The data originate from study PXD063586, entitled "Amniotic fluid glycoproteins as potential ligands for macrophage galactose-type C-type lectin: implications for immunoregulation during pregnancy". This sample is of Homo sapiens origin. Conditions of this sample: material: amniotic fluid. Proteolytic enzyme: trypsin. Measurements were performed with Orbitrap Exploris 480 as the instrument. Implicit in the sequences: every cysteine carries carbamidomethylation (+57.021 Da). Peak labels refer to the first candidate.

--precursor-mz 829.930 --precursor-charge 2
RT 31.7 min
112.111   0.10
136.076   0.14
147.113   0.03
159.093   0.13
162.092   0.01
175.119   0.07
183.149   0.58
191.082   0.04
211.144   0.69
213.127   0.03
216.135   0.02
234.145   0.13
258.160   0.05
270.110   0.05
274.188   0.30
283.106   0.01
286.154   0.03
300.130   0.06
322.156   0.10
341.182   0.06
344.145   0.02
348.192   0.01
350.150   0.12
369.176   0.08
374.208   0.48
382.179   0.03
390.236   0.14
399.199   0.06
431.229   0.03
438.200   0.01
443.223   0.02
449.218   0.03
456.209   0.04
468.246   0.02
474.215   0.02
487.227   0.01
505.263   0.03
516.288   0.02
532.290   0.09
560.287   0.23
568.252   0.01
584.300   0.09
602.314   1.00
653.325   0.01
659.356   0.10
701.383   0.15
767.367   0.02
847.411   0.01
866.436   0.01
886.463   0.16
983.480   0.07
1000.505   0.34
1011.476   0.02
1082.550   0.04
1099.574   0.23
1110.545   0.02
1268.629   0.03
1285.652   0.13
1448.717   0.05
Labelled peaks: 147.113 is y1+ +K, 234.145 is y2+ +S, 390.236 is y4+ +GV, 505.263 is y5+ +D, 602.314 is y6+ +P, 701.383 is y7+ +V, 886.463 is y9+ +GQ, 1000.505 is y10+ +N, 1099.574 is y11+ +V, 1285.652 is y12+ +W, 1448.717 is y13+ +Y, 211.144 is b2+ +[Delta:H(2)C(2)]-AL, 374.208 is b3+ +Y, 560.287 is b4+ +W, 659.356 is b5+ +V, 216.135 is y2-H2O+, 584.300 is y6-H2O+, 983.480 is y10-NH3+, 1082.550 is y11-NH3+, 1268.629 is y12-NH3+, 183.149 is a2+, 532.290 is a4+, 258.160 is WV-CO internal, 270.110 is PDG internal, 286.154 is WV internal, 300.130 is NGQ internal, 322.156 is YW-CO internal, 350.150 is YW internal, 369.176 is VPDG internal, 399.199 is VNGQ internal, 449.218 is YWV internal, 456.209 is PDGVS internal, 136.076 is immonium Y, 159.093 is immonium W
Possible peptides:
1) [Delta:H(2)C(2)]-ALYWVNGQVPDGVSK: 90%
Modified residues: an acetaldehyde adduct on the N-terminus; Share of listed intensity explained: 86%; Cleavages seen: 11 of 14; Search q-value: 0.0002; Measured neutral mass: 1657.845 Da